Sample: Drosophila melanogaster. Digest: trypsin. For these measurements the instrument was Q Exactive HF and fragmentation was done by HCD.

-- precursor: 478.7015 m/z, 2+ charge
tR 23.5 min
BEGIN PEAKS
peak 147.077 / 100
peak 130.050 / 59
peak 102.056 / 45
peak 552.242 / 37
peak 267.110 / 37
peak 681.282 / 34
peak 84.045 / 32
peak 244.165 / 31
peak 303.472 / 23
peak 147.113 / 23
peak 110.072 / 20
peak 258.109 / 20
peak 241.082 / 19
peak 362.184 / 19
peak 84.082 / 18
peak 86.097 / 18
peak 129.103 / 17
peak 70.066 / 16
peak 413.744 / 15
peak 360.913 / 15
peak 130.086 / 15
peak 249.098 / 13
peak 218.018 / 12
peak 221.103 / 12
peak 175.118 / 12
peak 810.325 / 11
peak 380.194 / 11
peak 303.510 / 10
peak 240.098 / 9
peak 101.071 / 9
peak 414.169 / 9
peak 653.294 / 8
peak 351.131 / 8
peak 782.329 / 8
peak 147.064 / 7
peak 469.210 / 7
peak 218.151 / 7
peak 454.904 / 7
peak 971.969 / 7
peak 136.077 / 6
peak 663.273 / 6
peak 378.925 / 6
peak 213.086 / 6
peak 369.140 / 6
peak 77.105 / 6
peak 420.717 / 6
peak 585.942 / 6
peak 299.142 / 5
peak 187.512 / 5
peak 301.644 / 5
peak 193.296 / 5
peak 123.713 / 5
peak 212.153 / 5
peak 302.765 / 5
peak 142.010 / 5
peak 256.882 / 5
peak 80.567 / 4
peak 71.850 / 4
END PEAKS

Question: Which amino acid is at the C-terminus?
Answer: Residue: glutamine (Q).

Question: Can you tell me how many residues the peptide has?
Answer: Residues: 8.

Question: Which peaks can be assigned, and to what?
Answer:
mz,ion
147.077,y1
267.110,b2
380.194,b3
552.242,b5
681.282,b6
810.325,b7
130.050,y1-NH3
258.109,y2-H2O
249.098,b2-H2O
362.184,b3-H2O
663.273,b6-H2O
653.294,a6
782.329,a7
84.045,immonium E-H2O
86.097,immonium L/I
101.071,immonium Q
102.056,immonium E
110.072,immonium H

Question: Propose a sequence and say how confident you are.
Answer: HELGDEEQ - almost certain, 98%

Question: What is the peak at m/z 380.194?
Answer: m/z 380.194 is due to b3, that is, the first 3 residues (HEL), charge 1+.

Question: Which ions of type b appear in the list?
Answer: b2, b3, b5, b6 and b7.

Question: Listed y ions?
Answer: y1.